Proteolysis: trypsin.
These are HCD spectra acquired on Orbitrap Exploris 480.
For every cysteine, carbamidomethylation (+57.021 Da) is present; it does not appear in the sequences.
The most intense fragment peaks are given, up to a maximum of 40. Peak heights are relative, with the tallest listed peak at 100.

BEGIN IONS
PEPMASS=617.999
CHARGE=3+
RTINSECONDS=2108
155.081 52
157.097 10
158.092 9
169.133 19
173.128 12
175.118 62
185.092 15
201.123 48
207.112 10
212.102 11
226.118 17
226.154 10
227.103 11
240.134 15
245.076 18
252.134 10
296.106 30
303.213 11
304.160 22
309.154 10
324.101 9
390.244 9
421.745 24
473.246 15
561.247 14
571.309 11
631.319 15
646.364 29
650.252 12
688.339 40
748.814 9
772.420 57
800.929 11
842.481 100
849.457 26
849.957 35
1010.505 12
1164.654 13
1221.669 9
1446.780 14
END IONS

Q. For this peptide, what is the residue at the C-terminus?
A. R, arginine.

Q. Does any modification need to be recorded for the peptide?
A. The answer is no.

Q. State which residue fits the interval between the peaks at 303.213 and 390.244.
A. gap=87.031; residue=serine (S); residue mass=87.032

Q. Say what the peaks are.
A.
y1 +R: 175.12
y2 +K: 303.21
y3 +S: 390.24
y5 +QQ: 646.36
y7 +PV: 842.48
y7(2+): 421.75
y10 +PPQ: 1164.65
y11 +G: 1221.67
y13 +PQ: 1446.78
y14(2+) +P: 772.42
y15(2+) +G: 800.93
y16(2+) +P: 849.46
b2 +GP: 155.08
b3 +P: 252.13
b4 +G: 309.15
b7 +PPQ: 631.32
b8 +G: 688.34
b11 +PPQ: 1010.51
y1-NH3: 158.09
int(PQ): 226.12
y16(2+) M+1: 849.96

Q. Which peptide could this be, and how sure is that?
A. GPPGPPQGPPQPVQQSKR
Confidence: 0.98

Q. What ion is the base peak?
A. Ion: y7. m/z: 842.481. Corresponds to the last 7 residues (PVQQSKR), charge 1+.

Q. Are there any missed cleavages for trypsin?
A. Number missed: 1, directly after K17.

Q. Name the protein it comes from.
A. Synaptobrevin (P47194, Doryteuthis pealeii), residues 23 to 40.

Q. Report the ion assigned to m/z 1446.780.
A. m/z: 1446.780 | Ion: y13 | Description: the last 13 residues (PQGPPQPVQQSKR), charge 1+